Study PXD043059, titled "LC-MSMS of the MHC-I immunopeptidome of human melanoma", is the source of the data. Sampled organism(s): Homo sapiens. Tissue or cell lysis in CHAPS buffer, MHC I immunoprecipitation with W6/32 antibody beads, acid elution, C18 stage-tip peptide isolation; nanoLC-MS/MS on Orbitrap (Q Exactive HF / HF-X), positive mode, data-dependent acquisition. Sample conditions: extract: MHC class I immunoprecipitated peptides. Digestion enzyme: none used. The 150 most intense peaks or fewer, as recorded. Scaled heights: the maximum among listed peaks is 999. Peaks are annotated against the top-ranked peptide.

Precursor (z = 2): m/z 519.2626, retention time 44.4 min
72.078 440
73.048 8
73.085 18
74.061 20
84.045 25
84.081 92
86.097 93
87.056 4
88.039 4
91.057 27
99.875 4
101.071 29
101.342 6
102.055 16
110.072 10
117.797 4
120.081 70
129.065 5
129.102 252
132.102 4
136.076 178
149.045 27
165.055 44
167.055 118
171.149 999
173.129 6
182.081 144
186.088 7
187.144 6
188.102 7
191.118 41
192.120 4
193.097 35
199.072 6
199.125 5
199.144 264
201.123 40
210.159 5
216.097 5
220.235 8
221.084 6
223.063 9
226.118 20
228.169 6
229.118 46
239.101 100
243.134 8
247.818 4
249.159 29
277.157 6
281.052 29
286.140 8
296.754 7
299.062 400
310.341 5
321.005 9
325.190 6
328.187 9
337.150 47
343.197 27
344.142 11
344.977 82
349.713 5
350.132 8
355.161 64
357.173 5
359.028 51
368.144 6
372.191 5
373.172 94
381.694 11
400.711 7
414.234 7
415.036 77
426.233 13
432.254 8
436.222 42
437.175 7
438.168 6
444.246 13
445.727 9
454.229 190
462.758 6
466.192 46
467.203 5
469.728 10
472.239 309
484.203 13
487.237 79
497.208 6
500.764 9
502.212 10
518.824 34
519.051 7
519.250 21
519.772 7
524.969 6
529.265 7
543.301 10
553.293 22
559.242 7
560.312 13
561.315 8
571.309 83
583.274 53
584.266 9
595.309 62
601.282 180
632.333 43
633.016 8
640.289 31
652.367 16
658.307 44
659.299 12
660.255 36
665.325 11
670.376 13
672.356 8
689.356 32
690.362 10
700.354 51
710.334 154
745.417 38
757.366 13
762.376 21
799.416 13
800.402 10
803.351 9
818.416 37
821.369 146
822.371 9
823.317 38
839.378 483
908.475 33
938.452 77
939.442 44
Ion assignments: [(182.081, "y1"), (239.101, "y2"), (368.144, "y3"), (595.309, "y5"), (710.334, "y6"), (839.378, "y7"), (938.452, "y8"), (469.728, "y8++"), (199.144, "b2"), (328.187, "b3"), (571.309, "b5"), (670.376, "b6"), (799.416, "b7"), (350.132, "y3-H2O"), (821.369, "y7-H2O"), (553.293, "b5-H2O"), (652.367, "b6-H2O"), (171.149, "a2"), (201.123, "internal VE-CO"), (228.169, "internal KV"), (229.118, "internal VE"), (286.140, "internal VEG"), (343.197, "internal DKV"), (344.142, "internal VED"), (355.161, "internal EDK-H2O"), (373.172, "internal EDK"), (414.234, "internal KVEG"), (472.239, "internal VEDK"), (84.045, "imm. E-H2O"), (84.081, "imm. K-NH3"), (88.039, "imm. D"), (102.055, "imm. E"), (136.076, "imm. Y"), (822.371, "y7-H2O isotope")]
Match: VVEDKVEGY [almost certain, 99%]
Mods: none | Chemical formula: C46H72N10O17 | Theoretical neutral mass: 1036.5077 Da | Intensity explained: 50% | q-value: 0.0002 | Protein's organism: Homo sapiens | Order not shown by the fragments: none